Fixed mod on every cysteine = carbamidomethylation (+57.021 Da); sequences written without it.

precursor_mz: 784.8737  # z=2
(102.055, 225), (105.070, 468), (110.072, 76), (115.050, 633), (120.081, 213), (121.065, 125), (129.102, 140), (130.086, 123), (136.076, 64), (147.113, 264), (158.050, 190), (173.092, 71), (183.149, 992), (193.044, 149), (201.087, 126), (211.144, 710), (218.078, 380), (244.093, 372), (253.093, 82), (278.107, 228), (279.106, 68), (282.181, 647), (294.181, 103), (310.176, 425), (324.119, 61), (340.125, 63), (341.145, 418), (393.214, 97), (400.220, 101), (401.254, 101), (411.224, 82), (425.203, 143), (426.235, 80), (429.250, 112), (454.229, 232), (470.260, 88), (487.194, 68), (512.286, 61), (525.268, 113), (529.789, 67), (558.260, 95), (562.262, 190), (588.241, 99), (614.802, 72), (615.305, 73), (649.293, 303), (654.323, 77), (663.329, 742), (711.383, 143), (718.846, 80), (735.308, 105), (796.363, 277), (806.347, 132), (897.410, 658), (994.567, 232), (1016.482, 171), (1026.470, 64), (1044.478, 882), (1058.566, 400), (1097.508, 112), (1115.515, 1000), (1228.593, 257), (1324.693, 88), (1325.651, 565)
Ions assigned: 147.113 y1 +K, 310.176 y2 +Y, 425.203 y3 +D, 562.262 y4 +H, 649.293 y5 +S, 796.363 y6 +F, 897.410 y7 +T, 1044.478 y8 +F, 1115.515 y9 +A, 558.260 y9++, 1228.593 y10 +L, 614.802 y10++, 1325.651 y11 +P, 663.329 y11++, 115.050 b1 +(+43.01)-A, 244.093 b2 +E, 341.145 b3 +P, 454.229 b4 +L, 525.268 b5 +A, 129.102 y1-H2O, 130.086 y1-NH3, 1026.470 y8-H2O, 1097.508 y9-H2O, 718.846 y12-H2O++, 654.323 b6-H2O, 426.235 a4, 183.149 internal-PL-CO, 211.144 internal-PL, 253.093 internal-HD, 282.181 internal-PLA, 340.125 internal-SHD, 411.224 internal-EPLA, 429.250 internal-PLAF, 487.194 internal-FSHD, 102.055 Imm-E, 110.072 Imm-H, 120.081 Imm-F, 136.076 Imm-Y, 615.305 y10++ 13C
Candidate peptides:
* (+43.01)-AEPLAFTFSHDYK: very strong
Modified residues: carbamylation on the N-terminus
Mass error: +1.4 ppm
Protein: Apolipoprotein B-100 (APOB, P04114)
Position in protein: 1935-1947
Residues the ladder does not order: none

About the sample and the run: Taxonomy: Homo sapiens. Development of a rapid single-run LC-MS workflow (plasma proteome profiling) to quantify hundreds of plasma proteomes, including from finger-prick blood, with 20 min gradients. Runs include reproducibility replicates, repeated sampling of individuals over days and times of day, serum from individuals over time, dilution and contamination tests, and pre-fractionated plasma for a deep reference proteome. Sample conditions: extract: depleted plasma, basic reversed-phase peptide fraction; fraction: 2. Protein digestion was performed with trypsin. Fragmentation technique: HCD.